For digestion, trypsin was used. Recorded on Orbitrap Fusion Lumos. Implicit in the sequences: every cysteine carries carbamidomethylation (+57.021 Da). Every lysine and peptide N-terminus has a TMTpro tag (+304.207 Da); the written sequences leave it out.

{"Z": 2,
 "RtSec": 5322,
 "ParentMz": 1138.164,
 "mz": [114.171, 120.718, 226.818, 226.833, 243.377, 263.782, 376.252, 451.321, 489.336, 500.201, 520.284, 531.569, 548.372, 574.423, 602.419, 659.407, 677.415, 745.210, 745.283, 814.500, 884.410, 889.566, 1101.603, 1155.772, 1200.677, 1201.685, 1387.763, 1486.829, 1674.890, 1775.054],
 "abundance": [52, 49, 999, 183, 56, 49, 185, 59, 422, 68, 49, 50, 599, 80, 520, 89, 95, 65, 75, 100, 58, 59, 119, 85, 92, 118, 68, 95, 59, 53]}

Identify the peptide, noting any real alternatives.
ALLPDATDVWVIEPK, probability 99%

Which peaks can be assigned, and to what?
548.372 (y(2)) | 602.419 (b(3)) | 489.336 (b(2)) | 376.252 (b(1)) | 1101.603 (b(8)) | 1201.685 (b(9) 13C) | 814.500 (b(5)) | 677.415 (y(3)) | 1200.677 (b(9)) | 659.407 (y(3)-H2O) | 574.423 (a(3)) | 500.201 (internal PDATD) | 889.566 (y(5)) | 451.321 (y(1))